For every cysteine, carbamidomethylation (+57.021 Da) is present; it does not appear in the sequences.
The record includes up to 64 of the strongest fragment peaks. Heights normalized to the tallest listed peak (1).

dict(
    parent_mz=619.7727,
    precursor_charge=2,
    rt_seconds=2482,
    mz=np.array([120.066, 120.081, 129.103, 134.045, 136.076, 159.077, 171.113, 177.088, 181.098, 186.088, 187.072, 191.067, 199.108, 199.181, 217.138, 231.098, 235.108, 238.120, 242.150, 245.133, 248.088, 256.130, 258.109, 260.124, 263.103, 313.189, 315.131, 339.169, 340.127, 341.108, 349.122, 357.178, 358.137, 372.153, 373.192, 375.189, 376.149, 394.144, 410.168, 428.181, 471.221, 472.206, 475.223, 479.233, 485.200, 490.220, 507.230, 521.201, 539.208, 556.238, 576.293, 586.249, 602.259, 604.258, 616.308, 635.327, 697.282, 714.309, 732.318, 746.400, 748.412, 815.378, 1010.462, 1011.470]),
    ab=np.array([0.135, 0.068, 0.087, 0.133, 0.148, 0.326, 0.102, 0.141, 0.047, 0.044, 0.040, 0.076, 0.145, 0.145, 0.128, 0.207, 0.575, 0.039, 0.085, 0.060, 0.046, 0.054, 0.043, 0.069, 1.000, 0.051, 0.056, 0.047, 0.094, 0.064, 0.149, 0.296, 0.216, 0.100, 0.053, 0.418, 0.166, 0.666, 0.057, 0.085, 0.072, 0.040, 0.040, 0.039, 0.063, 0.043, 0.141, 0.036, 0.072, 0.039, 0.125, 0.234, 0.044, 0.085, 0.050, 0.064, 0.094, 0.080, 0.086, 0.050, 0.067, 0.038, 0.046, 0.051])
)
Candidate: DFMIQGGDPTGT
P(correct): 0.99
Mods: none | Chemical formula: C52H79N13O20S | Calculated monoisotopic mass: 1237.5285 Da | Precursor error: +1.9 ppm | Intensity explained: 66% | Species: Homo sapiens | Measured neutral mass: 1237.531 Da | Residues whose order the peaks leave open: D1-F2, P9-T10
Annotation:
120.066,y1
120.081,immonium F
159.077,y2-H2O
171.113,int PT-CO
177.088,y2
181.098,int PT-H2O
186.088,int QG
199.108,int PT
217.138,int MI-CO
235.108,a2
238.120,int PTG-H2O
242.150,int IQ
245.133,int MI
256.130,int PTG
260.124,y3-H2O
263.103,b2
357.178,y4-H2O
358.137,int QGGD
373.192,int MIQ
375.189,y4
394.144,b3
472.206,y5-H2O
479.233,a4
490.220,y5
507.230,b4
586.249,y7-H2O
604.258,y7
714.309,y8-H2O
732.318,y8

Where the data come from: Sample species: Homo sapiens. Spectra were acquired by HCD fragmentation.